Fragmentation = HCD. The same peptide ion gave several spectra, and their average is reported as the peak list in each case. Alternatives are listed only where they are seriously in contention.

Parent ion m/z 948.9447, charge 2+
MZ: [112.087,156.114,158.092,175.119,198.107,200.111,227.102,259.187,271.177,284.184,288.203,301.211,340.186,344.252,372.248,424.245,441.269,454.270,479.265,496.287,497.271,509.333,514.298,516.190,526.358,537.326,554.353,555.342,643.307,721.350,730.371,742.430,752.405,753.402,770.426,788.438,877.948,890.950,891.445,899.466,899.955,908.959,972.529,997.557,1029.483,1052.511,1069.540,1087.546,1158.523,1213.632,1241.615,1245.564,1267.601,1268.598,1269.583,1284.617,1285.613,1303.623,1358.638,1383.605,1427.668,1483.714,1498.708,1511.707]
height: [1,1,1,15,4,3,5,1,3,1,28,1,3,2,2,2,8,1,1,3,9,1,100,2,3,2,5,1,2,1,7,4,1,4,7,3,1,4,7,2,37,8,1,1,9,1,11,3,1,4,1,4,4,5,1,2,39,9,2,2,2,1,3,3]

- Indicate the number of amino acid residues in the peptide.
  15 amino acid residues.

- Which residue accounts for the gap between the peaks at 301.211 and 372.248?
  Peak-to-peak difference 71.037; matches alanine (A), residue mass 71.037.

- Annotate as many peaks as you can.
  175.119 → y1
288.203 → y2
514.298 → y4
730.371 → y6
1029.483 → y9
1158.523 → y10
1245.564 → y11
1358.638 → y12
301.211 → b1
372.248 → b2
1383.605 → b11
158.092 → y1-NH3
271.177 → y2-NH3
496.287 → y4-H2O
497.271 → y4-NH3
1427.668 → y13-H3PO4
1498.708 → y14-H3PO4
441.269 → b3-H3PO4
554.353 → b4-H3PO4
721.350 → b5-H2O
770.426 → b6-H3PO4
1069.540 → b9-H3PO4
1285.613 → b11-H3PO4
643.307 → b11-H3PO4^2
1511.707 → b13-H3PO4
344.252 → a2
899.955 → precursor-H3PO4^2
227.102 → int. EP
340.186 → int. PEL
516.190 → int. PSDTD
112.087 → Imm-R-NH3

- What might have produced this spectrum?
  [iTRAQ4plex]-RAS[Phospho]ISEPSDTDPELR
Posterior probability: 99%

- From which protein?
  Serine/threonine-protein kinase 11-interacting protein (Stk11ip, Q3TAA7), residues 386 to 400.

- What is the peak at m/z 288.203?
  m/z 288.203, ion y2, the last 2 residues (LR), charge 1+.